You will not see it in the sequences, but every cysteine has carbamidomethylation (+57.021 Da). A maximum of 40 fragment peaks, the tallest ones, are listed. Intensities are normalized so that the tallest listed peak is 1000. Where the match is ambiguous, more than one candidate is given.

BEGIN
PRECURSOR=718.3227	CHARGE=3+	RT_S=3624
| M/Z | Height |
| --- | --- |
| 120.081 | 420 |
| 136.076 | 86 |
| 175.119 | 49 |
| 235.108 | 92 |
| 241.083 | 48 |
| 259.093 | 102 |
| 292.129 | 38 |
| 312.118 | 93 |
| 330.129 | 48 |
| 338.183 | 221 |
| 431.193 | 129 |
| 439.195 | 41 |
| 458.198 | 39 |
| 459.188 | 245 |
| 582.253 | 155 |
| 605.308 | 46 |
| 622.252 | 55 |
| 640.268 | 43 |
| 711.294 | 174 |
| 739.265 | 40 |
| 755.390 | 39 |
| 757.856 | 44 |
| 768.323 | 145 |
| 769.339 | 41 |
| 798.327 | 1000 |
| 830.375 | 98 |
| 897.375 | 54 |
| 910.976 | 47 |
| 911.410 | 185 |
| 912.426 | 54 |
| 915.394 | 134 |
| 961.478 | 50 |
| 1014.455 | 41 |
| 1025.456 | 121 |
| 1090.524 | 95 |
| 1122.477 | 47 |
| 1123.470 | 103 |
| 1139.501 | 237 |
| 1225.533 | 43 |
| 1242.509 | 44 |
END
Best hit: EEAFYQFVNNLSEEDYR
Reliability: very high, 99%
Alternative assignments: -
Modified residues: none; Calculated mass: 2151.9385 Da; Precursor error: +3.6 ppm; Intensity explained: 83%; From protein: E3 ubiquitin-protein ligase RLIM (RLIM, Q9NVW2); Position in protein: 29-45; Organism: Homo sapiens; Order taken from the database: F4-Y5, E14-D15
Fragment matches:
- 120.081: Imm-F
- 136.076: Imm-Y
- 175.119: y1
- 241.083: b2-H2O
- 259.093: b2
- 292.129: int. YQ
- 312.118: b3-H2O
- 330.129: b3
- 338.183: y2
- 439.195: int. FYQ
- 459.188: b4-H2O
- 582.253: y4
- 622.252: b5-H2O
- 640.268: b5
- 711.294: y5
- 768.323: b6
- 798.327: y6
- 830.375: y13-NH3++
- 897.375: b7-H2O
- 911.410: y7
- 912.426: y14++
- 915.394: b7
- 1014.455: b8
- 1025.456: y8
- 1122.477: y9-NH3
- 1139.501: y9
- 1225.533: b10-NH3

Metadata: The sample was sourced from Homo sapiens. The protease here was trypsin. The fragmentation method was HCD.